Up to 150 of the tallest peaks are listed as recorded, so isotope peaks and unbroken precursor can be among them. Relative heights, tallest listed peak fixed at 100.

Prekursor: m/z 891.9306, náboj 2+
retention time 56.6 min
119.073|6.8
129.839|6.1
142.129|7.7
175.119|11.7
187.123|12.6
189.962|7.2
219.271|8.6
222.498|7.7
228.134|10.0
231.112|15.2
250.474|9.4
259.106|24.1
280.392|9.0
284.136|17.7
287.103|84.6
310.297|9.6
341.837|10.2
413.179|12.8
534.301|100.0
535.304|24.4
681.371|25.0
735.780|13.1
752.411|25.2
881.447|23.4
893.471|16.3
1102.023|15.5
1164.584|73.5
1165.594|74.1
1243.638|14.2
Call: [Acetyl]-FDLNSPWEAFPVYR
Confidence: 0.90
Not ruled out: none close
PTMs: acetylation on the N-terminus
Formula: C86H115N19O23
Precursor mass error: +3.0 ppm
Intensity explained: 69%
Bonds covered: 6 of 13
Species: Homo sapiens
Stretches of unproven order: F1-S5, P6-W7, P11-Y13
Labelled peaks:
  175.119 y1
  228.134 int LN
  287.103 b2-H2O
  413.179 int PWE
  534.301 y4
  535.304 y4 13C
  681.371 y5
  752.411 y6
  881.447 y7
  1164.584 y9
  1165.594 y9 13C

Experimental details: Sample species: Homo sapiens. Peptides were generated by digestion with trypsin. Fragmentation mode: HCD.